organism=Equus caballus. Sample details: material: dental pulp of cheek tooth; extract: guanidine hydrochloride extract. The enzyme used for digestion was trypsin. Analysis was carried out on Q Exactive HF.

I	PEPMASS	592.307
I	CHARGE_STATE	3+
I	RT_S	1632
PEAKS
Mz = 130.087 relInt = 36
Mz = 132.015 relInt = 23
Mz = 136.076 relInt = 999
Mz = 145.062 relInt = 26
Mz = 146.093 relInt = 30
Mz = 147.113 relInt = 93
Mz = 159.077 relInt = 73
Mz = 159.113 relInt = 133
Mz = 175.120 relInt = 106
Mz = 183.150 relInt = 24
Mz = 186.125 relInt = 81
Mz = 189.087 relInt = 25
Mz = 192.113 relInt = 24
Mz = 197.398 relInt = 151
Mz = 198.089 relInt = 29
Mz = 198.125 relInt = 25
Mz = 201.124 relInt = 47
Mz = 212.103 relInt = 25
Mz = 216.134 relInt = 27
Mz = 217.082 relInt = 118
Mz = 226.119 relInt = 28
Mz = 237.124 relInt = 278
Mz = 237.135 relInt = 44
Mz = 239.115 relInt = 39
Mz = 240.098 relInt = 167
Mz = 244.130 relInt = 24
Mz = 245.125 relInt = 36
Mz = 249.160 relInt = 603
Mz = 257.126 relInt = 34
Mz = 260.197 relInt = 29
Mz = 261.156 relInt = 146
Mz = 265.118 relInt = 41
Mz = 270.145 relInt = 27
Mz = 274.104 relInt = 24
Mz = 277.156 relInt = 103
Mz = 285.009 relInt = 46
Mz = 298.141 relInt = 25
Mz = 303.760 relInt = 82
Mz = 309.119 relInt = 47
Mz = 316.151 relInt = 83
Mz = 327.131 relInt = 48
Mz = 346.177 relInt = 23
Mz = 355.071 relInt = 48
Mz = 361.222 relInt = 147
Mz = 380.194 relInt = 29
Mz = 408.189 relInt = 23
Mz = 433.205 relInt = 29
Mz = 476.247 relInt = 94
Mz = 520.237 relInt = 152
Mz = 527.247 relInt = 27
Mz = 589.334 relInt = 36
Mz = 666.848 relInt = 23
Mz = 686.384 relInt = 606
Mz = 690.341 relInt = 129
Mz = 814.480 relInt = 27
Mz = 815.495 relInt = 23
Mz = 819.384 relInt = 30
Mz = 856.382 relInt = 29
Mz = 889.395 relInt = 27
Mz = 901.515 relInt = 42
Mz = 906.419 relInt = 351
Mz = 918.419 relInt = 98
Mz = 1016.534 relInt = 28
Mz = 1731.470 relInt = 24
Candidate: QQSVTGSADSKPIDVSR
Probability: 99%
Molecular formula: C72H123N23O29; Monoisotopic mass: 1773.8857 Da; Bonds covered: 10 of 16; Precursor neutral mass: 1773.899 Da; Residues whose order the peaks leave open: S3-V4, T5-A8, V15-S16
Identified fragments:
- y6, 686.384
- b2-17, 240.098
- y3, 361.222
- y1, 175.120
- y4, 476.247
- b3-17, 327.131
- y8, 901.515
- b2-18, 239.115
- y2-17, 245.125
- y5, 589.334
- b2, 257.126
- b9-18, 856.382
- y9, 1016.534
- b5-17, 527.247
- y7, 814.480
- internal SAD, 274.104
- y13^2, 666.848
Looks chimeric with: YLSEVASGDNK (2+, m/z 591.79): y1 147.113, y2 261.156, b2 277.156, y4 433.205, y5 520.237, y7 690.341, y8 819.384, y9 906.419